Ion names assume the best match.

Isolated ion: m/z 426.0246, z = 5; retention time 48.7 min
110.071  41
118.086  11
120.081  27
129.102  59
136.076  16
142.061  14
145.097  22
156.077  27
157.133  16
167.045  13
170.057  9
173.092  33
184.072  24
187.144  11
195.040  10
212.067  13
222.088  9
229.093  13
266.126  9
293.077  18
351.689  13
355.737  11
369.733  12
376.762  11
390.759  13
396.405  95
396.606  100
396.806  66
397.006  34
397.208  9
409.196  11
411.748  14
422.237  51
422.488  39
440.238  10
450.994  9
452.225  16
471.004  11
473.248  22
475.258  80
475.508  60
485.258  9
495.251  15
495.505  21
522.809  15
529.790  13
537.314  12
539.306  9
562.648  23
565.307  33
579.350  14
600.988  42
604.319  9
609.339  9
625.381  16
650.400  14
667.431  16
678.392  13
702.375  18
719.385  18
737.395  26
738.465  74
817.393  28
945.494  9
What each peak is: 600.988 y_14+++, 110.071 immonium H, 817.393 y_6+, 156.077 y_1+, 562.648 y_13+++, 473.248 y_7++, 702.375 y_5+, 136.076 immonium Y, 212.067 b_2-NH3+, 351.689 y_5++, 529.790 y_8++, 229.093 b_2+, 409.196 y_6++, 440.238 y_3+, 539.306 y_4+, 266.126 y_2-H2O+, 945.494 y_7+
Assignment: NNPDMRVQILKDYVRQH, 0.99
Elemental formula: C91H148N30O27S
Error: +0.7 ppm
Intensity explained: 21%
Bond coverage: 10 of 16
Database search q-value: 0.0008
Protein: ATP-citrate synthase (ACLY, P53396)
Position in protein: 981-997
Taxon: Homo sapiens
Measured neutral mass: 2125.087 Da

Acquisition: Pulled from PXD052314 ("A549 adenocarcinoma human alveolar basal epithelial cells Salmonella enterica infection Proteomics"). Species listed for the study: Escherichia coli and Homo sapiens. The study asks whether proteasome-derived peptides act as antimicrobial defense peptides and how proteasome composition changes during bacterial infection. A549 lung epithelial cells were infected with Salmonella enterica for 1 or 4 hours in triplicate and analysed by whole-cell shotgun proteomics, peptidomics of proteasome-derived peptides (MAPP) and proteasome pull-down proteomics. Sample conditions: strain: A549; material: cells. The spectra come from peptides that were not subjected to protease digestion. For these measurements the instrument was Orbitrap Exploris 480 and fragmentation was done by HCD.